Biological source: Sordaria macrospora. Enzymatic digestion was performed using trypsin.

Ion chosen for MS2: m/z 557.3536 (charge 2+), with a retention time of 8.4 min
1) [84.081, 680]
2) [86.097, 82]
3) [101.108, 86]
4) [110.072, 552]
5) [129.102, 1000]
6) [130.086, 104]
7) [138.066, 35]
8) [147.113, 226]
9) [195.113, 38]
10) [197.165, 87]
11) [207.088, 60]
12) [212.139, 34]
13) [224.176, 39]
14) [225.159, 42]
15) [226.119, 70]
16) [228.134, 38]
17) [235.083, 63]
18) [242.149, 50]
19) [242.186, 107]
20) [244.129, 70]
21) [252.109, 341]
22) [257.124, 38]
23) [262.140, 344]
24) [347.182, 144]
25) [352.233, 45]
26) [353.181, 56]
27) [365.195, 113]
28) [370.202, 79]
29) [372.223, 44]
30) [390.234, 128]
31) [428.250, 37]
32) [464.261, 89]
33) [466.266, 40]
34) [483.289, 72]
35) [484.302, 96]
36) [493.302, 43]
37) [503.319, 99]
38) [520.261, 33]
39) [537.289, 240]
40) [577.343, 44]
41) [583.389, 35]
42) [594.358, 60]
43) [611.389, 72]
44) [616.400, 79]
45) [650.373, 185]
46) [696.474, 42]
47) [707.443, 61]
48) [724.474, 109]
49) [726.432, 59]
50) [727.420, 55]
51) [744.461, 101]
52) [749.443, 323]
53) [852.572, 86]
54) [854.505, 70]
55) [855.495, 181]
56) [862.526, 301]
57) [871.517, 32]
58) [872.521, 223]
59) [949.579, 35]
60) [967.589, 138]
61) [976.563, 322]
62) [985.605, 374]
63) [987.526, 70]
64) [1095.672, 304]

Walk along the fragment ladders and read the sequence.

The precursor appears at m/z 557.3536 with charge 2+; its neutral mass is 1112.693 Da.

y series, read from the C-terminus, beginning at water plus a proton (19.018):
y1 147.113: +128.095 = K
y2 262.140: +115.027 = D
y3 390.234: +128.094 = K
y4 503.319: +113.085 = L/I
y5 616.400: +113.081 = L/I
y6 744.461: +128.061 = Q
y7 872.521: +128.060 = Q
y8 985.605: +113.084 = L/I
Going from the last y ion to the whole peptide (MH+): 128.09 = K

With a proton (1.007) as the starting point, the b ladder from the N-terminus reads:
b2 242.186: +241.179 = a gap, perhaps K + L/I
b? 611.389: +369.203 = residues not identified by this step
b? 724.474: +113.085 = L/I
b? 852.572: +128.098 = K
b? 967.589: +115.017 = D
MH+ - H2O - last b ion: 128.10 = K

KLQQLLKDK matches; calculated mass 1112.692 Da. The masses do not tell L from I, so that choice is not read from the ladders.

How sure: 99%
Annotation:
y1 147.113
y2 262.140
y3 390.234
y4 503.319
y5 616.400
y6 744.461
y7 872.521
y8 985.605
y8^2+ 493.302
b2 242.186
b5 611.389
b6 724.474
b7 852.572
b8 967.589
b8^2+ 484.302
y1-18 129.102
y1-17 130.086
y2-18 244.129
y3-18 372.223
y7-18 854.505
y7-17 855.495
y7-17^2+ 428.250
b2-18 224.176
b2-17 225.159
b3-18 352.233
b5-17 594.358
b6-17 707.443
b8-18 949.579
a1 101.108
a5 583.389
a6 696.474
int. LQQL 483.289
immonium K-17 84.081
immonium L/I 86.097